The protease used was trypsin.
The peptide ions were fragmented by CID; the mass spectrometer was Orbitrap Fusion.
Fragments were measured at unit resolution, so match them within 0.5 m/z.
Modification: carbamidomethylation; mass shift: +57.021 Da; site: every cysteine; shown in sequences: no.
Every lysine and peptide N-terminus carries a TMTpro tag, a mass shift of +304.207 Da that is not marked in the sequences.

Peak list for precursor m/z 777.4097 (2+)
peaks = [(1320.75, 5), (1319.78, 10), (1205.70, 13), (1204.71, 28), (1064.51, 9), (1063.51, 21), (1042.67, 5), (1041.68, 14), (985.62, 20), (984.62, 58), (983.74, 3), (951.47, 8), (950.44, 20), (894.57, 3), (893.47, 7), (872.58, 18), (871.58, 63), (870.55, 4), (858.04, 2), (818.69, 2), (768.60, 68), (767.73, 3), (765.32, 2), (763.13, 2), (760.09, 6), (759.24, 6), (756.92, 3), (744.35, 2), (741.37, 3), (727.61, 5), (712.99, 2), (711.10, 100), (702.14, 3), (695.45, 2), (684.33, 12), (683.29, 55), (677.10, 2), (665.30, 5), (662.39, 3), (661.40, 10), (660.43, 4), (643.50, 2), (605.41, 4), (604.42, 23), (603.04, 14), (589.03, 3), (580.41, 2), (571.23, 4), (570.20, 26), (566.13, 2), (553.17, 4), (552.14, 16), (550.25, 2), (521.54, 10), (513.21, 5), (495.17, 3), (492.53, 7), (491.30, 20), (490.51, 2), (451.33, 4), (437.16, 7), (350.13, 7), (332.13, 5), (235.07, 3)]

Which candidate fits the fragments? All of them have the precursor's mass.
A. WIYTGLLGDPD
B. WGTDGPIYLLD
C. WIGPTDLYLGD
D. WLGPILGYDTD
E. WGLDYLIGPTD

The answer is D. Matched b and y ions stand at 5 for A, 2 for B, 8 for C, 16 for D and 7 for E.

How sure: secure
Peak labels:
235.07	y(2)
332.13	y(3)-H2O
350.13	y(3)
491.30	b(1)
495.17	y(4)-H2O
513.21	y(4)
552.14	y(5)-H2O
553.17	y(5)-H2O M+1
570.20	y(5)
571.23	y(5) M+1
604.42	b(2)
605.41	b(2) M+1
661.40	b(3)
662.39	b(3) M+1
665.30	y(6)-H2O
683.29	y(6)
684.33	y(6) M+1
768.60	parent-H2O(2+)
871.58	b(5)
872.58	b(5) M+1
893.47	y(8)
894.57	y(8) M+1
950.44	y(9)
951.47	y(9) M+1
984.62	b(6)
985.62	b(6) M+1
1041.68	b(7)
1042.67	b(7) M+1
1063.51	y(10)
1064.51	y(10) M+1
1204.71	b(8)
1205.70	b(8) M+1
1319.78	b(9)
1320.75	b(9) M+1